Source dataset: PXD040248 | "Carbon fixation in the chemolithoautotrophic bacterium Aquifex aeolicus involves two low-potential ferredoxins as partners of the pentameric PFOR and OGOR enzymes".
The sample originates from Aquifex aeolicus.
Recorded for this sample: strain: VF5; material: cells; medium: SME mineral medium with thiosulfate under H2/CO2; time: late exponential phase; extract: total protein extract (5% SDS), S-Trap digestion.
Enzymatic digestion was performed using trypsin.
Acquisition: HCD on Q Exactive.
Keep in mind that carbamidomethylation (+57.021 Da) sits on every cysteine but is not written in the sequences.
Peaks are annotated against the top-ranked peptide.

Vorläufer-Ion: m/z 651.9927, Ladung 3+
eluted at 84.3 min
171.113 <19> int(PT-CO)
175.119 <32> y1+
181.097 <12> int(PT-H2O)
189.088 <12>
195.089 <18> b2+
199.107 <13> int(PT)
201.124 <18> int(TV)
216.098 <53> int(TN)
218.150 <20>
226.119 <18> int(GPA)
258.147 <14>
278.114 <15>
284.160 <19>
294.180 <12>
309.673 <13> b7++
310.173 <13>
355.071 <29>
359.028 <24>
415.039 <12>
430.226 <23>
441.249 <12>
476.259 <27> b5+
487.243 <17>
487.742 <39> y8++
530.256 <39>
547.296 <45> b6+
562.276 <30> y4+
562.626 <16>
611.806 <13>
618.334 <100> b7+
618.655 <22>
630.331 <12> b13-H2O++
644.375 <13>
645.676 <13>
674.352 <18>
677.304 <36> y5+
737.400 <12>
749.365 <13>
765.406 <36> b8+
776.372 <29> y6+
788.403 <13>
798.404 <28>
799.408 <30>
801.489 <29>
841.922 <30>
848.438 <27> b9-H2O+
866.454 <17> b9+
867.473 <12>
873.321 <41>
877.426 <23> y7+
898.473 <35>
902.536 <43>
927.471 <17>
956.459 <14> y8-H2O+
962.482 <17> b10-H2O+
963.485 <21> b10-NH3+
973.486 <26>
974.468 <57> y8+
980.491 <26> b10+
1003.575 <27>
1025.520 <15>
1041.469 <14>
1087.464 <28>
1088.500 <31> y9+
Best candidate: HGPAIAAFTNPTVN[Deamidated]SYHR
Probability correct: 0.99
Theoretical neutral mass: 1952.9493 Da | Matched intensity: 51% | Backbone bonds with an ion: 12 of 17 | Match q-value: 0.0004